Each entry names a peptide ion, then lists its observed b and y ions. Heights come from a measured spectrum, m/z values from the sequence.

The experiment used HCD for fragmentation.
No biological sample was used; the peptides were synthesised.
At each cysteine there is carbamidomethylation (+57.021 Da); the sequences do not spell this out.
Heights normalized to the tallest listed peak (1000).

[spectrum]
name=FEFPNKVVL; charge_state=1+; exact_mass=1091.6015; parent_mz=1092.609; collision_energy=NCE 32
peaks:
961.514: 400 = b8
862.446: 1000 = b7
816.498: 190 = y7
763.377: 170 = b6
669.429: 390 = y6
635.282: 70 = b5
572.377: 10 = y5
521.239: 50 = b4
458.334: 160 = y4
424.187: 140 = b3
277.118: 310 = b2
231.170: 20 = y2

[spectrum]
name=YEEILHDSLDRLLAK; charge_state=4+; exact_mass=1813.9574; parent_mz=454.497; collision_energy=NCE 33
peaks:
1167.648: 20 = y10
1030.589: 210 = y9
915.562: 130 = y8
828.530: 40 = y7
761.933: 30 = y13^2
715.446: 70 = y6
697.412: 180 = y12^2
640.870: 470 = y11^2
600.419: 60 = y5
584.328: 1000 = y10^2
551.305: 30 = y14^3
535.240: 20 = b4
515.798: 320 = y9^2
508.291: 40 = y13^3
465.277: 90 = y12^3
458.285: 160 = y8^2
444.318: 20 = y4
427.582: 230 = y11^3
422.156: 60 = b3
414.769: 20 = y7^2
389.888: 220 = y10^3
331.234: 40 = y3
300.713: 80 = y5^2
293.113: 200 = b2
218.150: 200 = y2
147.113: 320 = y1

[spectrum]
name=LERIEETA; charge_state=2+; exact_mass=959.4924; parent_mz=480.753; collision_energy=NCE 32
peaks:
871.452: 150 = b7
847.416: 110 = y7
770.404: 1000 = b6
718.373: 100 = y6
641.362: 550 = b5
512.319: 90 = b4
436.230: 40 = b7^2
399.235: 200 = b3
385.706: 50 = b6^2
321.184: 70 = b5^2
243.134: 90 = b2
191.103: 350 = y2

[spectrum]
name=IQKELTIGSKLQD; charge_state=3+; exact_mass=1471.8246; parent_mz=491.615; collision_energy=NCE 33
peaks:
1103.594: 30 = y10
974.552: 20 = y9
861.468: 60 = y8
760.420: 220 = y7
713.419: 230 = b6
680.378: 50 = y12^2
670.401: 10 = b12^2
647.336: 1000 = y6
616.348: 110 = y11^2
612.372: 60 = b5
590.314: 150 = y5
549.830: 20 = b10^2
503.282: 100 = y4
499.287: 130 = b4
413.755: 20 = b7^2
380.714: 30 = y7^2
375.187: 80 = y3
370.245: 60 = b3
357.213: 70 = b6^2
306.689: 20 = b5^2
262.103: 90 = y2
242.150: 290 = b2
134.045: 100 = y1

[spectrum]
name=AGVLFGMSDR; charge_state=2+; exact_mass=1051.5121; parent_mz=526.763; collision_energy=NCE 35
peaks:
981.482: 20 = y9
924.461: 20 = y8
825.392: 440 = y7
712.308: 1000 = y6
565.240: 770 = y5
508.218: 80 = y4
377.178: 60 = y3
356.658: 10 = y6^2
341.218: 50 = b4
290.146: 20 = y2
228.134: 490 = b3
175.119: 200 = y1
129.066: 30 = b2

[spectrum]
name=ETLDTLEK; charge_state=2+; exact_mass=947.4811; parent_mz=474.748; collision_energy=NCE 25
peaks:
819.446: 50 = y7
718.398: 510 = y6
605.314: 1000 = y5
490.287: 470 = y4
459.209: 30 = b4
410.227: 40 = y7^2
389.239: 190 = y3
359.703: 270 = y6^2
344.182: 20 = b3
276.155: 180 = y2
231.098: 70 = b2
147.113: 200 = y1

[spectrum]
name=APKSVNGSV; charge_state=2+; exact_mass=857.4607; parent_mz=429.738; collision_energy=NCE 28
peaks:
787.431: 312 = y8
741.389: 828 = b8
690.378: 527 = y7
654.357: 527 = b7
597.336: 344 = b6
394.219: 936 = y8^2
384.224: 204 = b4
371.198: 129 = b8^2
327.682: 161 = b7^2
299.171: 140 = b6^2
205.118: 839 = y2
169.097: 398 = b2
118.086: 1000 = y1

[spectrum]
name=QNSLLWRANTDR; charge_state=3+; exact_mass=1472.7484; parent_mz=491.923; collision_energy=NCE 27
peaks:
673.352: 205 = y11^2
650.326: 13 = b11^2
616.331: 551 = y10^2
576.274: 38 = y5
572.815: 231 = y9^2
516.273: 1000 = y8^2
505.237: 26 = y4
459.731: 846 = y7^2
391.194: 13 = y3
366.691: 141 = y6^2
243.109: 38 = b2
175.119: 115 = y1

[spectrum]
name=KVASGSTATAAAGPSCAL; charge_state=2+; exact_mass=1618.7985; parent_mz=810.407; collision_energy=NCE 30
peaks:
1321.605: 50 = y15
1257.643: 110 = b15
1073.559: 900 = b13
1016.537: 1000 = b12
945.500: 660 = b11
874.463: 430 = b10
817.387: 90 = y9
803.426: 190 = b9
746.350: 200 = y8
744.859: 60 = b17^2
702.378: 170 = b8
675.313: 360 = y7
631.341: 110 = b7
604.276: 820 = y6
585.809: 90 = b14^2
547.254: 530 = y5
537.283: 140 = b13^2
508.772: 100 = b12^2
473.254: 110 = b11^2
443.261: 40 = b5
386.240: 40 = b4
363.170: 340 = y3
299.208: 120 = b3
228.171: 50 = b2
203.139: 110 = y2
132.102: 50 = y1

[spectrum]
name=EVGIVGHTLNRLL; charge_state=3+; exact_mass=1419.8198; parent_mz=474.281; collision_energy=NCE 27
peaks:
1022.611: 10 = y9
923.542: 50 = y8
866.521: 20 = y7
729.462: 170 = y6
646.396: 30 = y12^2
628.414: 80 = y5
596.862: 800 = y11^2
568.351: 60 = y10^2
515.330: 70 = y4
511.809: 1000 = y9^2
462.275: 350 = y8^2
433.764: 200 = y7^2
401.287: 10 = y3
229.118: 60 = b2
132.102: 20 = y1